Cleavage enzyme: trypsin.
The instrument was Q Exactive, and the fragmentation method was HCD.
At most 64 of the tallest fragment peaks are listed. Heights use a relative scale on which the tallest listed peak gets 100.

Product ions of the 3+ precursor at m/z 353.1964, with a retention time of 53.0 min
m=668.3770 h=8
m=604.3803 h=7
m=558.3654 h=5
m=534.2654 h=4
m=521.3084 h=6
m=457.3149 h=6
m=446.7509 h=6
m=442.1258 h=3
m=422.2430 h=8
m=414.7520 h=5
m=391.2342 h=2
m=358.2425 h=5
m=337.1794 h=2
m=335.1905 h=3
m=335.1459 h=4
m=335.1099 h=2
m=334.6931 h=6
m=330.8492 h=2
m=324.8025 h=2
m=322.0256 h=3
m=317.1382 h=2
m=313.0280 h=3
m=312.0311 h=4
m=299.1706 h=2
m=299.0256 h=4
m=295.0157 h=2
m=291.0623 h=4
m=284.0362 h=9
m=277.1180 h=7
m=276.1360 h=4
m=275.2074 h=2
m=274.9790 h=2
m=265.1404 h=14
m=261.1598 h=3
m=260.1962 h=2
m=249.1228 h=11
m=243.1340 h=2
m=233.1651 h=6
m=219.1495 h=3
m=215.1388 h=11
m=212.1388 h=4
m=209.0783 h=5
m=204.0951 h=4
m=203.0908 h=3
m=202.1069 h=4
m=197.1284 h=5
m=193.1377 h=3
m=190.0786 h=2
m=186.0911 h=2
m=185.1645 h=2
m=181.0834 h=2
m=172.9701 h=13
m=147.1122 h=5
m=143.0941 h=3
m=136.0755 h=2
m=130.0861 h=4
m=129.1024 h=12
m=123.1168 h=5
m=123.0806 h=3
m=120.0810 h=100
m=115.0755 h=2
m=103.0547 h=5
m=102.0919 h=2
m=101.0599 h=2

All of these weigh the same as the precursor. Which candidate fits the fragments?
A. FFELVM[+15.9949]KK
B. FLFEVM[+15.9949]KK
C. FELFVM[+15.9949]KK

(C)

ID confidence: 99%
Peaks accounted for: 120.0810: immonium F, 129.1024: y1-H2O, 130.0861: y1-NH3, 147.1122: y1, 215.1388: EL-CO internal, 243.1340: EL internal, 249.1228: a2, 261.1598: y4(2+), 275.2074: y2, 276.1360: M[+15.9949]K internal, 277.1180: b2, 334.6931: y5(2+), 358.2425: y3-CH4SO, 391.2342: y6(2+), 422.2430: y3, 446.7509: y7-H2O(2+), 457.3149: y4-CH4SO, 521.3084: y4, 604.3803: y5-CH4SO, 668.3770: y5